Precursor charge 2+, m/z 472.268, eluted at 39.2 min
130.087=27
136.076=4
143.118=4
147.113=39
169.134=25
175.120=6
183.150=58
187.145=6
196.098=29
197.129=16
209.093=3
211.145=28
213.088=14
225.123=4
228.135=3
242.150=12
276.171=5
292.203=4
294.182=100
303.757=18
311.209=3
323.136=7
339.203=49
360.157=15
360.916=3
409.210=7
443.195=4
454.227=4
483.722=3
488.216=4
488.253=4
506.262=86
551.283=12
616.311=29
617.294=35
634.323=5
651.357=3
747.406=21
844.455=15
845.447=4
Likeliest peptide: VPLQPDFK
Confidence in the match: 0.99
Competing matches: none
Modifications: none
Taxon: Equus caballus
Precursor neutral mass: 942.521 Da
Labelled peaks:
- 130.087: y1-NH3
- 147.113: y1
- 169.134: a2
- 183.150: internal PL-CO
- 197.129: b2
- 211.145: internal PL
- 213.088: internal PD
- 242.150: internal LQ
- 276.171: y2-H2O
- 292.203: b3-H2O
- 294.182: y2
- 339.203: internal PLQ
- 360.157: internal PDF
- 409.210: y3
- 454.227: internal LQPD
- 488.216: internal QPDF
- 488.253: y4-H2O
- 506.262: y4
- 551.283: internal PLQPD
- 616.311: y5-H2O
- 617.294: y5-NH3
- 634.323: y5
- 747.406: y6
- 844.455: y7

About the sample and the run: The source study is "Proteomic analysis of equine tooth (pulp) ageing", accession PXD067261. organism=Equus caballus. Sample conditions: material: dental pulp of cheek tooth; extract: guanidine hydrochloride extract. Proteolysis was carried out with trypsin. Data acquired on Q Exactive HF.